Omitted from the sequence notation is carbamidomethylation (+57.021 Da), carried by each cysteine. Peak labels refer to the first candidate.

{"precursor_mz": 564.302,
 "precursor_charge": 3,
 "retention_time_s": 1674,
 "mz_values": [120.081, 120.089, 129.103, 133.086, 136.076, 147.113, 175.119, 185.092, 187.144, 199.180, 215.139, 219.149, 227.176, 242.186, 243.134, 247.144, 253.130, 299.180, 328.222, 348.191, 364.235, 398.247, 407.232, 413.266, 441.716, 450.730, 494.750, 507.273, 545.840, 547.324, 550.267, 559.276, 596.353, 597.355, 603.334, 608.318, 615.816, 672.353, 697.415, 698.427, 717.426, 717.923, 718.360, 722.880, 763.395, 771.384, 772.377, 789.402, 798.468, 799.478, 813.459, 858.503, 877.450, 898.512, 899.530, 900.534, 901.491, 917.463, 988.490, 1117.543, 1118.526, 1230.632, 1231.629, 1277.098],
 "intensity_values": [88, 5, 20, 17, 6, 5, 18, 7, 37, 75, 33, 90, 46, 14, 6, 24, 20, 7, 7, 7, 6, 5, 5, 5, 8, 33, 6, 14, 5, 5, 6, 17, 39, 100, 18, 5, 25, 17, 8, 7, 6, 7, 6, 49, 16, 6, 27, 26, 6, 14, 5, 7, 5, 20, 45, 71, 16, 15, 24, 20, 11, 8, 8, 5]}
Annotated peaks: 147.113 [y1 +K]; 603.334 [y4 +YHR]; 718.360 [y5 +D]; 789.402 [y6 +A]; 917.463 [y7 +Q]; 988.490 [y8 +A]; 494.750 [y8++]; 1117.543 [y9 +E]; 559.276 [y9++]; 1230.632 [y10 +L]; 615.816 [y10++]; 672.353 [y11++ +L]; 722.880 [y12++ +T]; 247.144 [b2 +FV]; 348.191 [b3 +T]; 129.103 [y1-H2O]; 771.384 [y6-H2O]; 772.377 [y6-NH3]; 550.267 [y9-H2O++]; 763.395 [y13-H2O++]; 219.149 [a2]; 328.222 [internal TLL]; 120.081 [imm(F)]; 136.076 [imm(Y)]; 1231.629 [y10 M+1]
Shortlist:
  FVTLLEAQADYHRK (confident)
Calculated mass: 1689.8839 Da
Backbone bonds with an ion: 10 of 13
Species: Homo sapiens

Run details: The sample was taken from Homo sapiens. For these spectra the fragmentation method was HCD.